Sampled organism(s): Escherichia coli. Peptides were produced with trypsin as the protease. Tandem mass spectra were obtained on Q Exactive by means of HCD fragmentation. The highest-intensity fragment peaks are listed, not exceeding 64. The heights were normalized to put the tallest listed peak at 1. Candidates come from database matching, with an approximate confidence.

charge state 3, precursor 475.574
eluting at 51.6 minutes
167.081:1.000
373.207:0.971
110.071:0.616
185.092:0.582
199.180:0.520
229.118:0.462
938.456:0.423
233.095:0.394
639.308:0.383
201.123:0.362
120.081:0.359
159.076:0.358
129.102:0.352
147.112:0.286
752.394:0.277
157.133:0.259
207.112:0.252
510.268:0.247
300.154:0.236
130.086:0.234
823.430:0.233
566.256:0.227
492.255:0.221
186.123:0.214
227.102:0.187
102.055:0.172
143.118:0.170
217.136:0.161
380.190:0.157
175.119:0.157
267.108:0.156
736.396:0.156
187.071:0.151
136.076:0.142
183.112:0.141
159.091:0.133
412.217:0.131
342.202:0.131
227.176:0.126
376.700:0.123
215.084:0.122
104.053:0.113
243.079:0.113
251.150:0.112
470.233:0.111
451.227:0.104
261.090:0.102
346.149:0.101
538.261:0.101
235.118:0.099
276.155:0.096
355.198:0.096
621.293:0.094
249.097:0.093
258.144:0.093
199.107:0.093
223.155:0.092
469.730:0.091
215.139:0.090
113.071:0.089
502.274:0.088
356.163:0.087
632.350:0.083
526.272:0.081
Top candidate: EMLLDAIEHPEK
Match confidence: 0.99
PTMs: none; Elemental formula: C62H101N15O21S; Calculated mass: 1423.7017 Da; Intensity explained: 47%; Backbone bonds with an ion: 10 of 11; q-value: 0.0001; Organism: Escherichia coli; Precursor neutral mass: 1423.700 Da
Ions assigned:
- y1+, 147.112
- y2+, 276.155
- y3+, 373.207
- y4+, 510.268
- y5+, 639.308
- y6+, 752.394
- y6++, 376.700
- y7+, 823.430
- y7++, 412.217
- y8+, 938.456
- y8++, 469.730
- y9++, 526.272
- b2+, 261.090
- y1-H2O+, 129.102
- y1-NH3+, 130.086
- y2-H2O+, 258.144
- y3-H2O+, 355.198
- y4-H2O+, 492.255
- y5-H2O+, 621.293
- b2-H2O+, 243.079
- b3-H2O+, 356.163
- a1+, 102.055
- a2+, 233.095
- int(LDA), 300.154
- int(LLD), 342.202
- int(IEH), 380.190
- int(AIEH), 451.227
- imm. M, 104.053
- imm. H, 110.071